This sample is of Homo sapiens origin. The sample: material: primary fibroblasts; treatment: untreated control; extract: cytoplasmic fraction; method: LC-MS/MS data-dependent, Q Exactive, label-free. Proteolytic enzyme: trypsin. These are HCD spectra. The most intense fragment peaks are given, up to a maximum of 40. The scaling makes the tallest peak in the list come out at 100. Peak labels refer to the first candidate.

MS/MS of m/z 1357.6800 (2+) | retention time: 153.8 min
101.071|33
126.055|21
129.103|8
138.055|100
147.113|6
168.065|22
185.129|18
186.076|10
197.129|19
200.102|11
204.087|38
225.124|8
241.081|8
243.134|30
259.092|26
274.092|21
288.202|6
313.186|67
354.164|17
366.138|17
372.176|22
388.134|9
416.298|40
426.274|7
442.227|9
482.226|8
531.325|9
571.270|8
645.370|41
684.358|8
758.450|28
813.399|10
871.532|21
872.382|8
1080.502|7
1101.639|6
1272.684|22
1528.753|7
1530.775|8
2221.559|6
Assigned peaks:
y1: 147.113
y3: 416.298
y4: 531.325
y5: 645.370
y6: 758.450
y7: 871.532
y9: 1101.639
y11: 1272.684
b2: 185.129
b3: 313.186
b4: 426.274
b6: 684.358
b7: 813.399
y1-H2O: 129.103
int. LEE-H2O: 354.164
int. LEE: 372.176
int. EEE: 388.134
int. AQLE: 442.227
imm(Q): 101.071
Ranking:
#1 IAQLEEELEEEQGNTELINDRLK with an M+1 precursor, probability 60%
#2 IAQLEEELEEEQ[+0.9840]GNTELINDRLK, probability 30%
Source protein: Myosin-9 (MYH9, P35579)
Observed mass: 2713.345 Da (M+1 peak)